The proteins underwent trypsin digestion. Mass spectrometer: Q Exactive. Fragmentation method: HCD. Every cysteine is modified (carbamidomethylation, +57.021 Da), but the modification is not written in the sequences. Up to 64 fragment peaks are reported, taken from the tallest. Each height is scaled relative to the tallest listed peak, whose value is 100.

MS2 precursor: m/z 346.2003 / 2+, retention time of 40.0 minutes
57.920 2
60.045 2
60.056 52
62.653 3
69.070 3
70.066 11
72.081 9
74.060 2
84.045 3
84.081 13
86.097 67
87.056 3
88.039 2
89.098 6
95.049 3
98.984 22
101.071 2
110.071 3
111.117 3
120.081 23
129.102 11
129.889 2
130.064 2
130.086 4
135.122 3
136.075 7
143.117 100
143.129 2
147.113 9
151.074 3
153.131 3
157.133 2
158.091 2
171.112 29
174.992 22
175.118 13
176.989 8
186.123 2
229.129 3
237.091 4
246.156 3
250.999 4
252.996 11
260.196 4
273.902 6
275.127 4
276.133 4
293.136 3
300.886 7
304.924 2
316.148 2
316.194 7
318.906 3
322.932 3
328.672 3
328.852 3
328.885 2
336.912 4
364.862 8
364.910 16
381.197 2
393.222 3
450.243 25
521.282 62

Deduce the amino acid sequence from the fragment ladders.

From precursor m/z 346.2003 and charge 2+, the neutral mass comes to 690.386 Da.

Series: y; read from: C-terminus; start: water plus a proton (19.018):
y1 175.118: +156.100 = R
y2 246.156: +71.038 = A
y3 393.222: +147.066 = F
y4 450.243: +57.021 = G
y5 521.282: +71.039 = A
Delta mass, final y ion to intact peptide (MH+): 170.11 = a gap that could be A + V, or G + L/I

Result: [170.11]AGFAR, incomplete where a mass is shown.

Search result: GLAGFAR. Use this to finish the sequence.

GL weighs 170.106, for the gap of 170.11.
The peptide's calculated mass is 690.381 Da.

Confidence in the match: probable
Peak assignments: 175.118 -> y1+, 246.156 -> y2+, 393.222 -> y3+, 450.243 -> y4+, 521.282 -> y5+, 171.112 -> b2+, 158.091 -> y1-NH3+, 229.129 -> y2-NH3+, 143.117 -> a2+, 276.133 -> int. AGF, 86.097 -> L/I immonium, 120.081 -> F immonium